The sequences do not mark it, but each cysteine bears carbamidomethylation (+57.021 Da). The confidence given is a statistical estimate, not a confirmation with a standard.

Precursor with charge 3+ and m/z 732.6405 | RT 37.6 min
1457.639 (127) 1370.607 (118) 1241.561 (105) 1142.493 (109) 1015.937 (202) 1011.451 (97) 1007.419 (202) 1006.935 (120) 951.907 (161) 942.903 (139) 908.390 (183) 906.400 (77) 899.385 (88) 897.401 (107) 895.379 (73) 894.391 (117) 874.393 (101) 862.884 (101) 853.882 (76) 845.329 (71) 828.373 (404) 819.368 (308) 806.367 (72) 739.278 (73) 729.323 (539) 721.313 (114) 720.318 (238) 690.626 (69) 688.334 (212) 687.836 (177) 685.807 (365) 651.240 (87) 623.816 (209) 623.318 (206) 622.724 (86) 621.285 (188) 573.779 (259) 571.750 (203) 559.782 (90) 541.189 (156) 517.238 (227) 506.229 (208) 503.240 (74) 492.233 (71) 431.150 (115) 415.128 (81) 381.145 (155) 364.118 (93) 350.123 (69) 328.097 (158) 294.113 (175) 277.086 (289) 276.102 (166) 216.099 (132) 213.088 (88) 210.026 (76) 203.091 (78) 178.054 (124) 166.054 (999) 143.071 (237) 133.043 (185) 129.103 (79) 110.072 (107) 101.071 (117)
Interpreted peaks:
y1 +M(ox): 166.054
y2 +Q: 294.113
y3 +S: 381.145
y6 +PTC: 739.278
b7: 874.393
b8 +H: 1011.451
b8²⁺: 506.229
b9 +M: 1142.493
b9²⁺: 571.750
b10 +V: 1241.561
b10²⁺: 621.285
b11 +E: 1370.607
b11²⁺: 685.807
b12 +S: 1457.639
b12²⁺: 729.323
b14²⁺ +PT: 828.373
b15²⁺ +C: 908.390
b16²⁺ +S: 951.907
b17²⁺ +Q: 1015.937
y2-H2O: 276.102
y2-NH3: 277.086
y3-NH3: 364.118
b12-H2O²⁺: 720.318
b14-H2O²⁺: 819.368
b15-H2O²⁺: 899.385
b16-H2O²⁺: 942.903
b17-H2O²⁺: 1006.935
b17-NH3²⁺: 1007.419
int(SQ): 216.099
Imm-Q: 101.071
Imm-H: 110.072
Imm-C(cam): 133.043
Proposed sequence: SRMPICEHMVESPTCSQM(ox) - confident, 99%
Chemical formula: C86H142N26O31S5
Monoisotopic mass: 2194.8938 Da
From protein: Serine protease inhibitor Kazal-type 4 (SPINK4, O60575)

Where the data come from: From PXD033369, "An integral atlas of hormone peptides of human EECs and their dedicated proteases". The sample material stems from Homo sapiens. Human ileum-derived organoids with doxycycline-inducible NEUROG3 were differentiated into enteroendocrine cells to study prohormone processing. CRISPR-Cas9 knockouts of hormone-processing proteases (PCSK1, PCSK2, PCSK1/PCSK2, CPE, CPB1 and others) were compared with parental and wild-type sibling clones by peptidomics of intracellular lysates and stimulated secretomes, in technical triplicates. Experimental condition: genotype: wild type. Protease treatment was omitted before the peptides were measured. The spectra were recorded on Orbitrap Exploris 480.